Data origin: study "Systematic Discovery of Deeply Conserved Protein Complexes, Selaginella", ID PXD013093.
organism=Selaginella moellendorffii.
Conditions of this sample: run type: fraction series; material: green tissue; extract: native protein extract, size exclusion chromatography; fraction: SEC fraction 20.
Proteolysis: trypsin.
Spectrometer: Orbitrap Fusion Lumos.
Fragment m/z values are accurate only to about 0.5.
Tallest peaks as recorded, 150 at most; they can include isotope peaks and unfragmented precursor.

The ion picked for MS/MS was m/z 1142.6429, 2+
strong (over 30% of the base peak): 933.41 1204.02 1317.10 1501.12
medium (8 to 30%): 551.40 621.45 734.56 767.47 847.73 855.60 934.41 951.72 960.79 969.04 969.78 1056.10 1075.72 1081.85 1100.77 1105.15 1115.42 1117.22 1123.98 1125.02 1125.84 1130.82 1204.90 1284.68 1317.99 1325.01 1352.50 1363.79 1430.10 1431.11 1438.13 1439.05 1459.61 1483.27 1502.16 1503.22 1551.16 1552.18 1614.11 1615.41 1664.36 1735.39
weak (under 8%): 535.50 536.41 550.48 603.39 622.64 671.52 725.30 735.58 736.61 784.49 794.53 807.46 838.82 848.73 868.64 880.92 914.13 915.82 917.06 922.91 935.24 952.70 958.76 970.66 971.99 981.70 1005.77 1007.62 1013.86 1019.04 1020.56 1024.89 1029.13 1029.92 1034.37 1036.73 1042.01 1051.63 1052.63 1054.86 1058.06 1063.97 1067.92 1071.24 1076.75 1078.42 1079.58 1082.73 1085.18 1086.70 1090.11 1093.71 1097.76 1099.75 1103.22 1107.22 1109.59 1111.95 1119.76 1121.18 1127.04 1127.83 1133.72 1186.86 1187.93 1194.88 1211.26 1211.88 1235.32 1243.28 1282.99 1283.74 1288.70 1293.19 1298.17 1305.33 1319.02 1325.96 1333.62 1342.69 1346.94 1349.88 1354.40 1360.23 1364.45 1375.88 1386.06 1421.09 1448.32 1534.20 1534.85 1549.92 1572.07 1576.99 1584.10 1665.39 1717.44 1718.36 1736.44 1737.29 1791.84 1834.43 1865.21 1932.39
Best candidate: LSNDQIIALLQDLLLAGTGTSK (prob. 99%)
Formula: C100H174N26O34
Monoisotopic mass: 2283.2686 Da
Error: +1.2 ppm
Matched intensity: 38%
Bond coverage: 11 of 21
Neutral mass: 2283.271 Da
Order taken from the database: L1-I6, G17-K22
Peaks accounted for: 550.48 (y6), 621.45 (y7), 734.56 (y8), 847.73 (y9), 960.79 (y10), 1075.72 (y11), 1204.02 (y12), 1317.10 (y13), 1430.10 (y14), 1501.12 (y15), 1614.11 (y16), 671.52 (b6), 855.60 (b8), 1081.85 (b10), 1325.01 (b12), 1438.13 (b13), 1551.16 (b14), 1664.36 (b15), 1735.39 (b16), 1186.86 (y12-17), 767.47 (b7-17), 838.82 (b8-17), 951.72 (b9-17), 1063.97 (b10-18), 1421.09 (b13-17), 1932.39 (b19-18), 622.64 (y7 iso1), 735.58 (y8 iso1), 848.73 (y9 iso1), 952.70 (b9-17 iso1), 1076.75 (y11 iso1), 1082.73 (b10 iso1), 1187.93 (y12-17 iso1), 1204.90 (y12 iso1), 1317.99 (y13 iso1), 1325.96 (b12 iso1), 1439.05 (b13 iso1), 1502.16 (y15 iso1), 1552.18 (b14 iso1), 1665.39 (b15 iso1), 1736.44 (b16 iso1)